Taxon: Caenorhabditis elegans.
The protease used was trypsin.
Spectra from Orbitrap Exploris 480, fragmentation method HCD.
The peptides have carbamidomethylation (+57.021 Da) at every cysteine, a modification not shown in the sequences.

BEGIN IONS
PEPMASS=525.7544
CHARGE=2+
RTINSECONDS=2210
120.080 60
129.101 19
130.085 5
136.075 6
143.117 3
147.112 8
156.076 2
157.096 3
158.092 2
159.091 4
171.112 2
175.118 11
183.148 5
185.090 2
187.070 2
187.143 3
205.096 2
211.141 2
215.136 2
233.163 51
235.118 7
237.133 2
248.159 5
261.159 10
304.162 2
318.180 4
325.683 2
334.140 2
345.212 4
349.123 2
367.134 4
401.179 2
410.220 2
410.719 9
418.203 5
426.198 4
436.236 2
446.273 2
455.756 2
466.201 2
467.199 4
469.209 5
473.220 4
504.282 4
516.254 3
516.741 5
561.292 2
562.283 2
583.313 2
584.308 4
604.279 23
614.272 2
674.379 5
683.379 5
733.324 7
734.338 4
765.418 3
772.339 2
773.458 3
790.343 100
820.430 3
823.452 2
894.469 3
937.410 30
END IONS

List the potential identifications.
LFGEWNER, probability 99%

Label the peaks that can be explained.
790.343 [y6], 120.080 [immonium F], 233.163 [a2], 937.410 [y7], 604.279 [y4], 175.118 [y1], 261.159 [b2], 733.324 [y5], 516.741 [prec-H2O++], 418.203 [y3], 469.209 [y7++], 318.180 [b3], 159.091 [immonium W], 158.092 [y1-NH3], 187.070 [internal-GE], 205.096 [internal-FG], 401.179 [y3-NH3], 772.339 [y6-H2O], 334.140 [internal-FGE], 304.162 [y2]